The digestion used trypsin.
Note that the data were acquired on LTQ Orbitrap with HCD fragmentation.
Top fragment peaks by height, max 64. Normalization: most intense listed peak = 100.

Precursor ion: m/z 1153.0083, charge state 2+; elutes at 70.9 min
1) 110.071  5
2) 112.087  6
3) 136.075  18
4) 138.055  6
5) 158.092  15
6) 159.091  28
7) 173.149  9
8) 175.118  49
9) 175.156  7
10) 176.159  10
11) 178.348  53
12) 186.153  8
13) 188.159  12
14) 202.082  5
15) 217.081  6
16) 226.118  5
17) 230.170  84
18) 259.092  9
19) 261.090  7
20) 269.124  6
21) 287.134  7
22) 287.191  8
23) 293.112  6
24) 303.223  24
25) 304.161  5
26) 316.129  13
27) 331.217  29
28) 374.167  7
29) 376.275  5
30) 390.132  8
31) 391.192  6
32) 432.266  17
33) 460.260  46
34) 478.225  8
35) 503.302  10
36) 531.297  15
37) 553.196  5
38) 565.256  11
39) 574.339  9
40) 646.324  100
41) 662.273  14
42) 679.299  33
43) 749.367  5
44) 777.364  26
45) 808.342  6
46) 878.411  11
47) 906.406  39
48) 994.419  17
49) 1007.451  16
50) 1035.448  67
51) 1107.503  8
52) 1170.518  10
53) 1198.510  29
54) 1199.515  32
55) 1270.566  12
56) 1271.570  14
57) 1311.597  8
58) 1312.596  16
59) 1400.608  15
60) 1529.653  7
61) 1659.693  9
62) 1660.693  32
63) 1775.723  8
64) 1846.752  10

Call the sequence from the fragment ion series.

Neutral mass 2304.002 Da (precursor m/z 1153.0083, 2+).

Starting from water plus a proton (19.018), the y series reads from the C-terminus:
y1 175.118: +156.100 = R
y2 304.161: +129.043 = E
y3 391.192: +87.031 = S
y4 478.225: +87.033 = S
y5 565.256: +87.031 = S
y6 679.299: +114.043 = N
y7 808.342: +129.043 = E
y8 994.419: +186.077 = W
y9 1107.503: +113.084 = L/I
y10 1270.566: +163.063 = Y
y? 1659.693: +389.127 = a gap, left open
Between the last y ion and the whole peptide (MH+): 645.32 = a gap, left open

b series, read from the N-terminus, starting from a proton (1.007):
b1 331.217: +330.210 = T with the terminal +229.16
b2 460.260: +129.043 = E
b3 531.297: +71.037 = A
b4 646.324: +115.027 = D
b5 777.364: +131.040 = M
b6 906.406: +129.042 = E
b7 1035.448: +129.042 = E
b8 1198.510: +163.062 = Y
b9 1311.597: +113.087 = L/I

Spectrum assigned to (tmt)-TEADMEEYIWENSSSER (calc. 2304.006 Da). These steps cannot tell L from I.

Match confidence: very strong
Fragment annotation: 112.087: R-NH3 immonium; 136.075: Y immonium; 158.092: y(1)-NH3; 159.091: W immonium; 175.118: y(1); 202.082: int. NS; 217.081: int. SE; 230.170: whole tag; 259.092: int. EE; 261.090: int. ME; 287.134: y(2)-NH3; 293.112: int. EY; 303.223: a(1); 304.161: y(2); 316.129: int. WE; 331.217: b(1); 374.167: y(3)-NH3; 390.132: int. MEE; 391.192: y(3); 432.266: a(2); 460.260: b(2); 478.225: y(4); 503.302: a(3); 531.297: b(3); 553.196: int. MEEY; 565.256: y(5); 646.324: b(4); 662.273: y(6)-NH3; 679.299: y(6); 749.367: a(5); 777.364: b(5); 808.342: y(7); 878.411: a(6); 906.406: b(6); 994.419: y(8); 1007.451: a(7); 1035.448: b(7); 1107.503: y(9); 1170.518: a(8); 1198.510: b(8); 1199.515: b(8) iso1; 1270.566: y(10); 1271.570: y(10) iso1; 1311.597: b(9); 1659.693: y(13)